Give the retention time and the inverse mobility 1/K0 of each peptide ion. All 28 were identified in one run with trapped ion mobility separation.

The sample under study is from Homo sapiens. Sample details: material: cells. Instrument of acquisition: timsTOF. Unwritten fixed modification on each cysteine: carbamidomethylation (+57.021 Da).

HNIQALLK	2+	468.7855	21.6	0.861
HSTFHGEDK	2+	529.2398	3.2	0.842
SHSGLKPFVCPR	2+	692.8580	17.0	0.992
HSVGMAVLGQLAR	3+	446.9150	45.7	0.805
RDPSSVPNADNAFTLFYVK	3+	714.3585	66.6	0.901
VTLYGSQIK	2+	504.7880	27.7	0.853
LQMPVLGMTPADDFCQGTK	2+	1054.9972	70.6	1.224
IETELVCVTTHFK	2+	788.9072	46.4	1.106
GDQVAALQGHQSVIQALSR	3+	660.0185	45.5	0.868
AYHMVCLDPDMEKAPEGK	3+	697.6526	34.3	0.968
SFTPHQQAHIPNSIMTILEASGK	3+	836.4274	62.5	0.995
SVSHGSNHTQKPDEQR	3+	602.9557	2.9	0.838
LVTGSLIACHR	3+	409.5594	25.7	0.770
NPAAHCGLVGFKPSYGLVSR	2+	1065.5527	40.6	1.261
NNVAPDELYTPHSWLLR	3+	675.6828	60.5	0.932
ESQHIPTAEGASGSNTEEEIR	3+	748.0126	19.8	0.942
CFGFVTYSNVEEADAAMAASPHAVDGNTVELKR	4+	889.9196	61.8	1.108
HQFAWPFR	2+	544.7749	48.3	0.884
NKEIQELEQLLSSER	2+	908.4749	67.7	1.145
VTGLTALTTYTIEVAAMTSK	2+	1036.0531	85.8	1.262
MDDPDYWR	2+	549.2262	31.3	0.864
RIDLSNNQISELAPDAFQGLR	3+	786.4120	67.1	0.939
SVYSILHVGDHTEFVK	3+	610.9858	48.6	0.904
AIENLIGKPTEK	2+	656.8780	26.5	0.997
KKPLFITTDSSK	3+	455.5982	14.2	0.781
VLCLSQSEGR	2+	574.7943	20.9	0.896
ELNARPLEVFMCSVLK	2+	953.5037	81.4	1.232
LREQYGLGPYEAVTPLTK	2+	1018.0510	49.9	1.225